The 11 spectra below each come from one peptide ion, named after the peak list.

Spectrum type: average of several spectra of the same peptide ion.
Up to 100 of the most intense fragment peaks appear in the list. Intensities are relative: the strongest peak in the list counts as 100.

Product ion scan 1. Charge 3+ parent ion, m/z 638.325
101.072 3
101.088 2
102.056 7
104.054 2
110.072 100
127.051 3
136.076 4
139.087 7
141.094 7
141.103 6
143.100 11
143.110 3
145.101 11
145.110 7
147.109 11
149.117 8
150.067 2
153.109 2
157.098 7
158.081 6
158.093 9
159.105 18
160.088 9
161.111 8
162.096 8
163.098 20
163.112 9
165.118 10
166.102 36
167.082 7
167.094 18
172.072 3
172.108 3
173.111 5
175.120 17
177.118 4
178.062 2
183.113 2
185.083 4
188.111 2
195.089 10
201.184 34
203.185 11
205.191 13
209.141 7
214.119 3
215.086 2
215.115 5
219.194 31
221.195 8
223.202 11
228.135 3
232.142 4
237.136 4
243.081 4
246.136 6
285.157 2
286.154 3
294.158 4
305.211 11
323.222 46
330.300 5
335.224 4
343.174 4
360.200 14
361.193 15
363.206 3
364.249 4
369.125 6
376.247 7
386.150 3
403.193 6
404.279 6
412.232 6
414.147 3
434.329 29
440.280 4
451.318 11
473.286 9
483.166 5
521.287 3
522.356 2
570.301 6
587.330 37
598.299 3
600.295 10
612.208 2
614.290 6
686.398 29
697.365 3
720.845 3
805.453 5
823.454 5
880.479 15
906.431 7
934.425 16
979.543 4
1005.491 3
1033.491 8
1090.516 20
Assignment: [iTRAQ8plex]-Q[Gln->pyro-Glu]MGNSEVGHVNLGAGR (confident)
Monoisotopic mass: 1911.9528 Da
Explained peaks: 102.06 = immonium E; 104.05 = immonium M; 110.07 = immonium H; 158.09 = y(1)-NH3; 175.12 = y(1); 215.12 = y(2)-NH3; 232.14 = y(2); 285.16 = int NLG; 286.15 = y(3)-NH3; 294.16 = int VGH; 305.21 = tag ion; 343.17 = y(4)-NH3; 360.20 = y(4); 412.23 = y(8)^2; 473.29 = y(5); 570.30 = y(6)-NH3; 587.33 = y(6); 614.29 = b(9)^2; 686.40 = y(7); 720.85 = b(11)^2; 823.45 = y(8); 880.48 = y(9); 906.43 = a(6); 934.43 = b(6); 979.54 = y(10); 1005.49 = a(7); 1033.49 = b(7); 1090.52 = b(8)

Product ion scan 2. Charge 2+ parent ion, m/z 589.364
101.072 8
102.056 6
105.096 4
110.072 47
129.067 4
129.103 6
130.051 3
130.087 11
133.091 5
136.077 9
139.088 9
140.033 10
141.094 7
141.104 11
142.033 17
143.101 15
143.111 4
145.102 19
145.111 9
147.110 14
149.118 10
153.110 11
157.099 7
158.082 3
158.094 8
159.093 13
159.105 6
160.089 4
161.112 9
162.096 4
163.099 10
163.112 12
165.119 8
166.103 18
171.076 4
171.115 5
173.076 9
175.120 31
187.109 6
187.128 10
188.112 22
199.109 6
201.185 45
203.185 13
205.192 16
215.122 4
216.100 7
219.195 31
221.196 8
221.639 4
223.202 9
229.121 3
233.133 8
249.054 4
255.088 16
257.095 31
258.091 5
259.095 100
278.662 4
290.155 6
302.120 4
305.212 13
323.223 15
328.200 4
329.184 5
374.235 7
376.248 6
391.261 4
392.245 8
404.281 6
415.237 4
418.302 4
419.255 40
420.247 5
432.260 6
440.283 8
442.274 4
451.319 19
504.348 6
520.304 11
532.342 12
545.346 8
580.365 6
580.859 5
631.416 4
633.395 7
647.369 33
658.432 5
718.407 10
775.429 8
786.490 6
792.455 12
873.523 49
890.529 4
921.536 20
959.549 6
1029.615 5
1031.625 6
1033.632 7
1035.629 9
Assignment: [iTRAQ8plex]-SQILSGIR (probable)
Monoisotopic mass: 1176.7133 Da
Explained peaks: 101.07 = immonium Q; 158.09 = y(1)-NH3; 175.12 = y(1); 305.21 = tag ion; 328.20 = y(3)-NH3; 392.25 = b(1); 415.24 = y(4)-NH3; 432.26 = y(4); 520.30 = b(2); 545.35 = y(5); 580.37 = p-H2O^2; 580.86 = p-NH3^2; 633.40 = b(3); 658.43 = y(6); 786.49 = y(7); 890.53 = b(6)

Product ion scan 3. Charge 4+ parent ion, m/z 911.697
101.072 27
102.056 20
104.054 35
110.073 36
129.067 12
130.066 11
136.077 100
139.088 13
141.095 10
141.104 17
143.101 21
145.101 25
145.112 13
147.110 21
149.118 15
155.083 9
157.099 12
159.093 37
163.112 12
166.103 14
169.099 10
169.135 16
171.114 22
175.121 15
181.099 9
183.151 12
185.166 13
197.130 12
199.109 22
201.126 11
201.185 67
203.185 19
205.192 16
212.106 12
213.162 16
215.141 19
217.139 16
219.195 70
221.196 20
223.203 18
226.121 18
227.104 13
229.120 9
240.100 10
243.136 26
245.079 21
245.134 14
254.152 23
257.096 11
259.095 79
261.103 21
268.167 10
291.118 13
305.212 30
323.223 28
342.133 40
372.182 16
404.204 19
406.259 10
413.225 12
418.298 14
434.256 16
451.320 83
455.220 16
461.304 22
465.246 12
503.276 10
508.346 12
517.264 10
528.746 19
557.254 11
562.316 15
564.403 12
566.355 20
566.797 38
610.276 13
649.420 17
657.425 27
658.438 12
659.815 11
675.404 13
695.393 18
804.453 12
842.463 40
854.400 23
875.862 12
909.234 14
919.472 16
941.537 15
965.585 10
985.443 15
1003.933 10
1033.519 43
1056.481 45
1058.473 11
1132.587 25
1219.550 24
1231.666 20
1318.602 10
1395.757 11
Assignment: [iTRAQ8plex]-TSGC[Carbamidomethyl]SGMAYVLEFVDEPTPEDIVFEDK[iTRAQ8plex] (confident)
Monoisotopic mass: 3642.7571 Da
Explained peaks: 102.06 = immonium E; 104.05 = immonium M; 136.08 = immonium Y; 305.21 = tag ion; 342.13 = int DEP; 406.26 = b(1); 413.23 = y(4)-NH3^2; 451.32 = y(1); 455.22 = int PEDI; 566.36 = y(2); 695.39 = y(3); 842.46 = y(4); 854.40 = b(6); 919.47 = y(13)^2; 941.54 = y(5); 985.44 = b(7); 1033.52 = y(15)-H2O^2; 1056.48 = b(8); 1219.55 = b(9); 1318.60 = b(10); 1395.76 = y(9)

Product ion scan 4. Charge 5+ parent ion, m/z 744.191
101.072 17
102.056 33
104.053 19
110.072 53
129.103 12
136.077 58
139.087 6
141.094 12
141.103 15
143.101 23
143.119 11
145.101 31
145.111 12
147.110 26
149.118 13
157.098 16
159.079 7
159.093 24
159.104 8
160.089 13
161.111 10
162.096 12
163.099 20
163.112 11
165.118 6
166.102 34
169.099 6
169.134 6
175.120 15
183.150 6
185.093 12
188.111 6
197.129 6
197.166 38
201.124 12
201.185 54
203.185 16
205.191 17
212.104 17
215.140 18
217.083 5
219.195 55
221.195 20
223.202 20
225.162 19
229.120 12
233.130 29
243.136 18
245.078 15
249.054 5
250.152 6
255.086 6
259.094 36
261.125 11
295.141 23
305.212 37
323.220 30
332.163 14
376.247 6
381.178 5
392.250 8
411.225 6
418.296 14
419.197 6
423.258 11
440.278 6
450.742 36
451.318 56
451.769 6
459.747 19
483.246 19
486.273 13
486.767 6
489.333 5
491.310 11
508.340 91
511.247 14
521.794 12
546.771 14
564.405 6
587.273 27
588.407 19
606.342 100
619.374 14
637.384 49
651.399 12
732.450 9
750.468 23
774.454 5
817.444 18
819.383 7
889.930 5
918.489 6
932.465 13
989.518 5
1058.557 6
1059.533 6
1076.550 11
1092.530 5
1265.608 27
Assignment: [iTRAQ8plex]-SVDPNTASPYASYLQYGHIAGIDEILEGK[iTRAQ8plex] (probable)
Monoisotopic mass: 3715.9195 Da
Explained peaks: 101.07 = immonium Q; 102.06 = immonium E; 110.07 = immonium H; 136.08 = immonium Y; 305.21 = tag ion; 332.16 = int PYA; 392.25 = b(1); 419.20 = int ASPY; 451.32 = y(1); 491.31 = b(2); 508.34 = y(2); 606.34 = b(3); 619.37 = y(3)-H2O; 637.38 = y(3); 732.45 = y(4)-H2O; 750.47 = y(4); 817.44 = b(5); 918.49 = b(6); 989.52 = b(7); 1058.56 = b(8)-H2O; 1059.53 = b(8)-NH3; 1076.55 = b(8)

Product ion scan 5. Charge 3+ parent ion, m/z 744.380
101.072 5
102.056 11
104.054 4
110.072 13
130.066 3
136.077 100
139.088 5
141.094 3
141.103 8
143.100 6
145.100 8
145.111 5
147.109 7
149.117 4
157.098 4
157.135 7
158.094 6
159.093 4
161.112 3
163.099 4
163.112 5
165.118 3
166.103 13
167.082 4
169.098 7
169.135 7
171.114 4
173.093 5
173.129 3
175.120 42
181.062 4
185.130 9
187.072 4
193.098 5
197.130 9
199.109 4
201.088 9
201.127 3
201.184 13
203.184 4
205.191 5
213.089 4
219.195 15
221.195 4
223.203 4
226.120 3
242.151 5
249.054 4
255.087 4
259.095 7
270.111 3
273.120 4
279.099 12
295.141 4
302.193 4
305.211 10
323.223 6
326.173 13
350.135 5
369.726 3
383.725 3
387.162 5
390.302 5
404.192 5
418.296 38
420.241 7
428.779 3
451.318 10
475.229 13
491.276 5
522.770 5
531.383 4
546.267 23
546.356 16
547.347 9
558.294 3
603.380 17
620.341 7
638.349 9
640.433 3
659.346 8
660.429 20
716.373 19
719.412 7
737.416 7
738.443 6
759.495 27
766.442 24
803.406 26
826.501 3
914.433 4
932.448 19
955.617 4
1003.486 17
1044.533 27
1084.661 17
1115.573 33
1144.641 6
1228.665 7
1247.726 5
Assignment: [iTRAQ8plex]-LQGYYDALAESGIAANDR (confident)
Monoisotopic mass: 2230.1173 Da
Explained peaks: 101.07 = immonium Q; 102.06 = immonium E; 136.08 = immonium Y; 157.14 = int AL-CO; 158.09 = y(1)-NH3; 171.11 = int GI; 173.09 = int AE-CO; 175.12 = y(1); 185.13 = int AL; 187.07 = int DA; 201.09 = int AE; 242.15 = int GIA; 273.12 = y(2)-NH3; 279.10 = int YD; 305.21 = tag ion; 350.14 = int YDA; 387.16 = y(3)-NH3; 390.30 = a(1); 404.19 = y(3); 418.30 = b(1); 475.23 = y(4); 546.27 = y(5); 546.36 = b(2); 603.38 = b(3); 659.35 = y(6); 716.37 = y(7); 738.44 = a(4); 766.44 = b(4); 803.41 = y(8); 914.43 = y(9)-H2O; 932.45 = y(9); 1003.49 = y(10); 1044.53 = b(6); 1115.57 = b(7); 1228.67 = b(8)

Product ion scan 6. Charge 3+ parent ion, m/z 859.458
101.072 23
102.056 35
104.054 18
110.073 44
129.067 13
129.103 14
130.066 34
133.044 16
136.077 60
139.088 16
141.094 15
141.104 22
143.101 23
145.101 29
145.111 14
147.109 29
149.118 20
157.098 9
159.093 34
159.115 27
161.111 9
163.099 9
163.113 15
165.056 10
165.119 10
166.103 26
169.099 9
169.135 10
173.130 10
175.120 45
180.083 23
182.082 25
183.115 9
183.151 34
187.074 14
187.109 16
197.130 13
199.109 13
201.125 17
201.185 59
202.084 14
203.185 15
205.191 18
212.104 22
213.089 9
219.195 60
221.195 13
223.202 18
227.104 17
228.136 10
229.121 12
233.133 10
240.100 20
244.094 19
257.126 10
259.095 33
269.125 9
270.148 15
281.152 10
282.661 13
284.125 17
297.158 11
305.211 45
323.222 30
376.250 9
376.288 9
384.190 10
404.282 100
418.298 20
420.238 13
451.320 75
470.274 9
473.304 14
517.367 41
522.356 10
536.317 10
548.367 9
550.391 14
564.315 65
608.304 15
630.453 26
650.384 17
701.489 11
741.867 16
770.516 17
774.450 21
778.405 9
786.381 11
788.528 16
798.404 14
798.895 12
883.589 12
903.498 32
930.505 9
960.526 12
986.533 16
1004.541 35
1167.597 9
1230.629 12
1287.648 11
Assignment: [iTRAQ8plex]-VC[Carbamidomethyl]PIETPEGPNIGLINSLSVY (probable)
Monoisotopic mass: 2575.3510 Da
Explained peaks: 102.06 = immonium E; 133.04 = immonium C(cam); 136.08 = immonium Y; 182.08 = y(1); 269.13 = int GPN; 281.15 = y(2); 284.13 = int PEG; 305.21 = tag ion; 376.29 = a(1); 404.28 = b(1); 536.32 = a(2); 564.32 = b(2); 608.30 = int PEGPNI; 774.45 = b(4); 778.41 = y(7)-NH3; 903.50 = b(5); 986.53 = b(6)-H2O; 1004.54 = b(6); 1230.63 = b(8); 1287.65 = b(9)

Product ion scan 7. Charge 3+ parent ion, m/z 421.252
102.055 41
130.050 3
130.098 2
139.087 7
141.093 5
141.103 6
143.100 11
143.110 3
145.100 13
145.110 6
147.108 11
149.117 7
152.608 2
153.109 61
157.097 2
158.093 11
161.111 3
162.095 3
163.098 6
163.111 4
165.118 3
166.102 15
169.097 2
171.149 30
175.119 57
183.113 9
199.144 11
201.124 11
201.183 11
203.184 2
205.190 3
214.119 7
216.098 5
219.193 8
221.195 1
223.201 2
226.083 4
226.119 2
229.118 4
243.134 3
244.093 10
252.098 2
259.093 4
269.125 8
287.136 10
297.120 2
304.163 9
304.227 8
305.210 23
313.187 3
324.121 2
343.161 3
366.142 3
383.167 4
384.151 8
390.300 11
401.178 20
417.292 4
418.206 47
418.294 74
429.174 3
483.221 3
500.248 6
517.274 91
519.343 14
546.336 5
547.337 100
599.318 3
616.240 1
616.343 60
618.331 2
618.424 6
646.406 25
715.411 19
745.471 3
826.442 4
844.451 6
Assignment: [iTRAQ8plex]-LEVVVNER (confident)
Monoisotopic mass: 1260.7345 Da
Explained peaks: 102.06 = immonium E; 158.09 = y(1)-NH3; 171.15 = int VV-CO; 175.12 = y(1); 199.14 = int VV; 201.12 = int EV-CO; 214.12 = int VN; 216.10 = int NE-CO; 226.08 = int NE-H2O; 229.12 = int EV; 244.09 = int NE; 287.14 = y(2)-NH3; 304.16 = y(2); 305.21 = tag ion; 313.19 = int VVN; 343.16 = int VNE; 390.30 = a(1); 401.18 = y(3)-NH3; 418.21 = y(3); 418.29 = b(1); 500.25 = y(4)-NH3; 517.27 = y(4); 519.34 = a(2); 547.34 = b(2); 599.32 = y(5)-NH3; 616.34 = y(5); 618.42 = a(3); 646.41 = b(3); 715.41 = y(6); 745.47 = b(4); 826.44 = y(7)-H2O; 844.45 = y(7)

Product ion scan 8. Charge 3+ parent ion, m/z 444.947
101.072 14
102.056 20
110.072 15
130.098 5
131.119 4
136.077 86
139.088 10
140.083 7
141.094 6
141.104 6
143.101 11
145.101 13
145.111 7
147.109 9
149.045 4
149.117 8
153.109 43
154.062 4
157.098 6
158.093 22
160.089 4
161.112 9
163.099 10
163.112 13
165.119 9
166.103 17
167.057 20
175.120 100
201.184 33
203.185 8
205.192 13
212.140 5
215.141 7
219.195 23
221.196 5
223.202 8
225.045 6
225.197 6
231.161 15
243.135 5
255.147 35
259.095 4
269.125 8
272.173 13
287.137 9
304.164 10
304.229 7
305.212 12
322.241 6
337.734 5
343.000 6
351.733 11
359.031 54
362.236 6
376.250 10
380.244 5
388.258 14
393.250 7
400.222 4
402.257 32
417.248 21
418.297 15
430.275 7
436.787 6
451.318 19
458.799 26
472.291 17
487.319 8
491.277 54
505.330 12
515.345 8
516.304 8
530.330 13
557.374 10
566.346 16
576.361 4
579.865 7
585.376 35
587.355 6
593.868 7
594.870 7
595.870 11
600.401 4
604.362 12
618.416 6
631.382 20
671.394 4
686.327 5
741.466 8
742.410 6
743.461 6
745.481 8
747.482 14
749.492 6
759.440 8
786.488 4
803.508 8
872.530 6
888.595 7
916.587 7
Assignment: [iTRAQ8plex]-RLQTIIER (confident)
Monoisotopic mass: 1331.8192 Da
Explained peaks: 101.07 = immonium Q; 102.06 = immonium E; 158.09 = y(1)-NH3; 175.12 = y(1); 231.16 = b(1)^2; 287.14 = y(2)-NH3; 304.16 = y(2); 305.21 = tag ion; 351.73 = b(3)^2; 393.25 = b(4)-H2O^2; 400.22 = y(3)-NH3; 402.26 = b(4)^2; 417.25 = y(3); 458.80 = b(5)^2; 515.35 = b(6)^2; 530.33 = y(4); 557.37 = b(2)-NH3; 579.87 = b(7)^2; 631.38 = y(5); 742.41 = y(6)-NH3; 759.44 = y(6); 786.49 = b(4)-NH3; 803.51 = b(4); 872.53 = y(7); 888.60 = a(5); 916.59 = b(5)

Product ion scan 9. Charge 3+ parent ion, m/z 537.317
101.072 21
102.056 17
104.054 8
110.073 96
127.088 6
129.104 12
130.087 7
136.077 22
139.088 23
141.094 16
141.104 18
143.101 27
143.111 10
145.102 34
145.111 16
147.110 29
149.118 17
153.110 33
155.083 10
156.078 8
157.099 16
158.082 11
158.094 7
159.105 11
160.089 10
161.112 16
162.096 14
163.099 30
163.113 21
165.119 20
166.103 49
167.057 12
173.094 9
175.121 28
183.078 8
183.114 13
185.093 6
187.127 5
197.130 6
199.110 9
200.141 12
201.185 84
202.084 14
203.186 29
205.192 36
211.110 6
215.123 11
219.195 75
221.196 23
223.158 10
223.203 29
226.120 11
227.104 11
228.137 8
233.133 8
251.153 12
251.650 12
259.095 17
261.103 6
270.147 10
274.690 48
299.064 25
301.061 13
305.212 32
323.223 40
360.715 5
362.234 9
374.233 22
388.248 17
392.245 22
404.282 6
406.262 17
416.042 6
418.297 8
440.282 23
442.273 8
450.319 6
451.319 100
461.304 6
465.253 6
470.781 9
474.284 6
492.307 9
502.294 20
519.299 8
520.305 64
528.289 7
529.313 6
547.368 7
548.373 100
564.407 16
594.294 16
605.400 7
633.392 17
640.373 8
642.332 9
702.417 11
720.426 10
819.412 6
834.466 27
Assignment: [iTRAQ8plex]-SQLSNLDPK[iTRAQ8plex] (confident)
Monoisotopic mass: 1608.9296 Da
Explained peaks: 101.07 = immonium Q; 274.69 = y(2)^2; 305.21 = tag ion; 392.25 = b(1); 451.32 = y(1); 492.31 = a(2); 502.29 = b(2)-H2O; 520.31 = b(2); 548.37 = y(2); 605.40 = a(3); 633.39 = b(3); 702.42 = b(4)-H2O; 720.43 = b(4); 834.47 = b(5)

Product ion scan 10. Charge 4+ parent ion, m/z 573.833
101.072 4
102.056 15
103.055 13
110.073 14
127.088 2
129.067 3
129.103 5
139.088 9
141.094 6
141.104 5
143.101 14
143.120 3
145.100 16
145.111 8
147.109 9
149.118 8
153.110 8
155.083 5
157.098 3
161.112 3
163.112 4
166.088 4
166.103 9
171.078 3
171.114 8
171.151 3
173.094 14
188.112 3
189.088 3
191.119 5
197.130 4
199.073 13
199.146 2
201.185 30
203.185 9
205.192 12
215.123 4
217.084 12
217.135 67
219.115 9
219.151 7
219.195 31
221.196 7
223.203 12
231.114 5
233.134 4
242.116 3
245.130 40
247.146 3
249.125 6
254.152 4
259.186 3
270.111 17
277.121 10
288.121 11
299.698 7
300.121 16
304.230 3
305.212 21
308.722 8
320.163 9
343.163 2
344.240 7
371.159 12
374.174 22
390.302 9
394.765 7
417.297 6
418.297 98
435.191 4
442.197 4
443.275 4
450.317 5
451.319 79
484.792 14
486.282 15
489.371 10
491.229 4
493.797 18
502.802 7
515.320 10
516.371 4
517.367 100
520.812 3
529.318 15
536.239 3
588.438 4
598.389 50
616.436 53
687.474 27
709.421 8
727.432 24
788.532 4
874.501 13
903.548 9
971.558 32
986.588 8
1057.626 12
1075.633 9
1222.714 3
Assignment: [iTRAQ8plex]-LVVATDTAFVPFEFK[iTRAQ8plex] (confident)
Monoisotopic mass: 2291.3027 Da
Explained peaks: 102.06 = immonium E; 143.12 = int VA-CO; 145.10 = int AT-CO; 155.08 = int AT-H2O; 171.11 = int VA; 171.15 = int VV-CO; 173.09 = int AT; 189.09 = int TD-CO; 191.12 = int AF-CO; 197.13 = int VP; 199.07 = int TD-H2O; 199.15 = int VV; 217.08 = int TD; 217.14 = int PF-CO; 219.12 = int AF; 219.15 = int FV-CO; 245.13 = int PF; 247.15 = int FV; 249.13 = int FE-CO; 270.11 = int ATD-H2O; 277.12 = int FE; 288.12 = int ATD; 299.70 = y(2)^2; 305.21 = tag ion; 320.16 = int TAF; 374.17 = int PFE; 390.30 = a(1); 418.30 = b(1); 435.19 = int DTAF; 451.32 = y(1); 486.28 = y(5)^2; 489.37 = a(2); 517.37 = b(2); 588.44 = a(3); 598.39 = y(2); 616.44 = b(3); 687.47 = b(4); 709.42 = y(3)-H2O; 727.43 = y(3); 874.50 = y(4); 903.55 = b(6); 971.56 = y(5); 986.59 = b(7)-H2O; 1057.63 = b(8)-H2O; 1075.63 = b(8); 1222.71 = b(9)

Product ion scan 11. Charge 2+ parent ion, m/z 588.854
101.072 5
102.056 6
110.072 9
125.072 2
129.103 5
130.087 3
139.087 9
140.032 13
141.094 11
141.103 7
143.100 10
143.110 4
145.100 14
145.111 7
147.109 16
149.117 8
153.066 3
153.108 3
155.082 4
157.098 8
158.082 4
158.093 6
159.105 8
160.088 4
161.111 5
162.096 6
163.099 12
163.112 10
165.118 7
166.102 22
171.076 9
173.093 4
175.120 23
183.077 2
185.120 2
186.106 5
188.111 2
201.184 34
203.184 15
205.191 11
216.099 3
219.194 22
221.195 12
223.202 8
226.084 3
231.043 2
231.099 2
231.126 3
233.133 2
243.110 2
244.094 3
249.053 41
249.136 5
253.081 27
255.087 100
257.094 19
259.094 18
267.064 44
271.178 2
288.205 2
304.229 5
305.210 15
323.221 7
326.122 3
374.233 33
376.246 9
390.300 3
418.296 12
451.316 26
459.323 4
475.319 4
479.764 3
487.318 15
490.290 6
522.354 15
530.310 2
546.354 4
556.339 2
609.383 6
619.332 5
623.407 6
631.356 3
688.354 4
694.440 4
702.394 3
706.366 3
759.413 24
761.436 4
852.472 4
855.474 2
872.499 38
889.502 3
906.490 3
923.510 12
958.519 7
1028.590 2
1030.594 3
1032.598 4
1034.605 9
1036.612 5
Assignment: [iTRAQ8plex]-LGATNQLR (probable)
Monoisotopic mass: 1175.6929 Da
Explained peaks: 101.07 = immonium Q; 158.09 = y(1)-NH3; 175.12 = y(1); 271.18 = y(2)-NH3; 288.21 = y(2); 305.21 = tag ion; 390.30 = a(1); 418.30 = b(1); 475.32 = b(2); 530.31 = y(4); 546.35 = b(3); 631.36 = y(5); 702.39 = y(6); 759.41 = y(7); 761.44 = b(5); 872.50 = b(6)-NH3; 889.50 = b(6)

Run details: Organism: Escherichia coli. Fragmentation was done with HCD.